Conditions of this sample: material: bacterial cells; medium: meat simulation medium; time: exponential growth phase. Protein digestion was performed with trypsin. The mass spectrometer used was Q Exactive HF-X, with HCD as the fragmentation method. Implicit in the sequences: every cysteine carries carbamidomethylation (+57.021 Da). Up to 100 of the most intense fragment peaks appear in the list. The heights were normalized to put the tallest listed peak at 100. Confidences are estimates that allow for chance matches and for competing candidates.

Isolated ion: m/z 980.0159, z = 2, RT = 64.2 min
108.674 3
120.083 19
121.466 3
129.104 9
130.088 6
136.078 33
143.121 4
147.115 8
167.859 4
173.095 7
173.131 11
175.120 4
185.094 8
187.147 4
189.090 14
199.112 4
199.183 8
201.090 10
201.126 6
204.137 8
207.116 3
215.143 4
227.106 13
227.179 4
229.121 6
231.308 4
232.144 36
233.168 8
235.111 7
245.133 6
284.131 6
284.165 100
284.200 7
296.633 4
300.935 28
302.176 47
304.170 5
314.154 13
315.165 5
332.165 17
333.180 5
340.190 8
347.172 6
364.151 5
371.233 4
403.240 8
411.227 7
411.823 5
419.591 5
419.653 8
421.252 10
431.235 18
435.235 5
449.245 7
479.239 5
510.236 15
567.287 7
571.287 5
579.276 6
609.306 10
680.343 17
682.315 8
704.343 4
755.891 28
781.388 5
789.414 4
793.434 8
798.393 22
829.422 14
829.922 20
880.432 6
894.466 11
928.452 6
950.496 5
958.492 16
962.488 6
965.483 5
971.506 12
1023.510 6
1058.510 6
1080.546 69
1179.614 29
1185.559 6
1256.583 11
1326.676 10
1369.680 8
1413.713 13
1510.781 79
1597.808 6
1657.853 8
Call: STIFPSFVGT(+27.99)TIAVYDGR
Conf.: 80%
Alternatives: STIFPSFVGTT(+27.99)IAVYDGR (prob. 10%)
Too few site-determining ions to place the modification firmly.
From protein: Small ribosomal subunit protein uS19 (rpsS, A0A1D2LH67); Neutral mass: 1958.017 Da
Fragment annotation (best match): 120.08 -> imm. F | 136.08 -> imm. Y | 175.12 -> y(1) | 185.09 -> int. PS | 187.15 -> int. TI-CO | 189.09 -> b(2) | 207.12 -> int. SF-CO | 215.14 -> int. TI | 232.14 -> y(2) | 235.11 -> int. SF | 245.13 -> int. FP | 284.17 -> b(3)-H2O | 284.20 -> int. IAV | 302.18 -> b(3) | 304.17 -> int. FVG | 314.15 -> int. FPS-H2O | 332.17 -> int. FPS | 347.17 -> y(3) | 421.25 -> a(4) | 431.24 -> b(4)-H2O | 449.25 -> b(4) | 510.24 -> y(4) | 609.31 -> y(5) | 680.34 -> y(6) | 755.89 -> y(14)++ | 793.43 -> y(7) | 829.42 -> y(15)++ | 829.92 -> y(15)++ 13C | 894.47 -> y(8) | 971.51 -> parent-NH3++ | 1023.51 -> y(9) | 1080.55 -> y(10) | 1179.61 -> y(11) | 1326.68 -> y(12) | 1413.71 -> y(13) | 1510.78 -> y(14) | 1657.85 -> y(15)